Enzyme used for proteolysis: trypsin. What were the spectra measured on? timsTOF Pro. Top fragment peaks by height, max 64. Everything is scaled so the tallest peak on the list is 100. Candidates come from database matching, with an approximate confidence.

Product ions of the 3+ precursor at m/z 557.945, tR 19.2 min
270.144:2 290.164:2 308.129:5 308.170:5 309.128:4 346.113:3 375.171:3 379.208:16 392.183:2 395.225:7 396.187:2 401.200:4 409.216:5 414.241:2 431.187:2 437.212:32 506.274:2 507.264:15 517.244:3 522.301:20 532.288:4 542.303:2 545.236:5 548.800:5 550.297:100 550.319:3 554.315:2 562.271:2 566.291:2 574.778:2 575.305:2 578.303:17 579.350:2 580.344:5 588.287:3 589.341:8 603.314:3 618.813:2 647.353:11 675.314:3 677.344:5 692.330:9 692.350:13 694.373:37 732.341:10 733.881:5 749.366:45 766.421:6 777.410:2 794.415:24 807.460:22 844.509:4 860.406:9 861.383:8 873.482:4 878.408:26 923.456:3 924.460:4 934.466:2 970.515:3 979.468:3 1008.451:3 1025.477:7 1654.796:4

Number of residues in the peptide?
Its length is 15 residues.

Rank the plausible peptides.
HGLELPFEGNAQGFR (99%)

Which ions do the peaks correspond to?
308.170 = b3 | 379.208 = y3 | 409.216 = a4 | 437.212 = b4 | 507.264 = y4 | 522.301 = a5 | 532.288 = b5-H2O | 545.236 = internal-PFEGN | 550.297 = b5 | 578.303 = y5 | 647.353 = b6 | 675.314 = y6-NH3 | 692.350 = y6 | 732.341 = y7-NH3 | 749.366 = y7 | 766.421 = a7 | 794.415 = b7 | 860.406 = y8-H2O | 861.383 = y8-NH3 | 878.408 = y8 | 923.456 = b8 | 924.460 = b8 iso1 | 1008.451 = y9-NH3 | 1025.477 = y9
Apparently also in the isolation window: SGYIDALTFK, charge 2, m/z 557.79; its peaks: 395.225 = y3 | 579.350 = y5 | 694.373 = y6 | 807.460 = y7 | 970.515 = y8